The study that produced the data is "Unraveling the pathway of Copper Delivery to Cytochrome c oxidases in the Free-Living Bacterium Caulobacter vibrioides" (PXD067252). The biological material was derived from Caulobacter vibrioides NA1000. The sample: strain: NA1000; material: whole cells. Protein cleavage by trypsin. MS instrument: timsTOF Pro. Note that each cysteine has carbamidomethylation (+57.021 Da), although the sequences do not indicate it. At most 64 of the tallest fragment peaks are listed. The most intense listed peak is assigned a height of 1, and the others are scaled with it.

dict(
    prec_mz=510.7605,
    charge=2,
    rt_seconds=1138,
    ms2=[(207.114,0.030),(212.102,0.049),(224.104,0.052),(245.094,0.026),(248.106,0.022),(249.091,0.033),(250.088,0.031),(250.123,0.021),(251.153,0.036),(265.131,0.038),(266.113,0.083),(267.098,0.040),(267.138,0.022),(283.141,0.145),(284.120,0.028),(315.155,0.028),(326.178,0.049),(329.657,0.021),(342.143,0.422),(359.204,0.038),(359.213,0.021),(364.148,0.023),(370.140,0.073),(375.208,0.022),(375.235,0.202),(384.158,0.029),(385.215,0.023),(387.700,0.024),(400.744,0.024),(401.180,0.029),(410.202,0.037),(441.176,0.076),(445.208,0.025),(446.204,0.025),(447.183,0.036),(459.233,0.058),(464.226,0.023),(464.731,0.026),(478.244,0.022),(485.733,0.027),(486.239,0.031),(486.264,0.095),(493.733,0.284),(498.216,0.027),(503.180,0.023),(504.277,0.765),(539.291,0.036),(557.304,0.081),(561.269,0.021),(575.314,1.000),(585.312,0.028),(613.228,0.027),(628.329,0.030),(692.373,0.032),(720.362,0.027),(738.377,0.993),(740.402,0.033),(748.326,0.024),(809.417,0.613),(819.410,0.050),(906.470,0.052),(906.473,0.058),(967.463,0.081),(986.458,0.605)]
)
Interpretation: NPAYAETVR 99%
PTMs: none
Calculated mass: 1019.5036 Da
Mass error: +2.8 ppm
Explained intensity: 59%
Bonds covered: 6 of 8
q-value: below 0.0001
From protein: Glutathione hydrolase proenzyme (CCNA_00565, A0A0H3C5S0)
Position in protein: 223-231
Residues whose order the peaks leave open: T7-R9
Peaks accounted for: 375.24 = y3 +TVR, 504.28 = y4 +E, 575.31 = y5 +A, 738.38 = y6 +Y, 809.42 = y7 +A, 906.47 = y8 +P, 212.10 = b2 +NP, 283.14 = b3 +A, 446.20 = b4 +Y, 486.26 = y4-H2O, 557.30 = y5-H2O, 720.36 = y6-H2O, 265.13 = b3-H2O, 266.11 = b3-NH3, 364.15 = int(YAE)